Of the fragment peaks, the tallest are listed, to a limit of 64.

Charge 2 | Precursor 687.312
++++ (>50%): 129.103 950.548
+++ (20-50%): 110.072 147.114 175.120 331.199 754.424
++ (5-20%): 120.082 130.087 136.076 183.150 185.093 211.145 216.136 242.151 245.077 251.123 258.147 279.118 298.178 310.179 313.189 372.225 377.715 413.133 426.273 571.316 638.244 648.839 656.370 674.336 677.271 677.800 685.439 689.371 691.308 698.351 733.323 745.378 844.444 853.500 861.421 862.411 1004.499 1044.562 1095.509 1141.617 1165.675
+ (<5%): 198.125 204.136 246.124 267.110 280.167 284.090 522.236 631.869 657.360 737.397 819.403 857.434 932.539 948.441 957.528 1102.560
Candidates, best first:
1) MFFEKHEDYK (firm)
Modifications: none; Matched intensity: 33%; Backbone bonds with an ion: 6 of 9; Order taken from the database: M1-F2, H6-D8
Interpreted peaks: imm. H 110.072 | imm. F 120.082 | y_1-H2O 129.103 | y_1-NH3 130.087 | imm. Y 136.076 | y_1 147.114 | a_2 251.123 | b_2 279.118 | y_2 310.179 | y_5 691.308 | y_6 819.403 | y_7 948.441 | y_8 1095.509

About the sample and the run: Protease: trypsin. Fragmentation was carried out by HCD.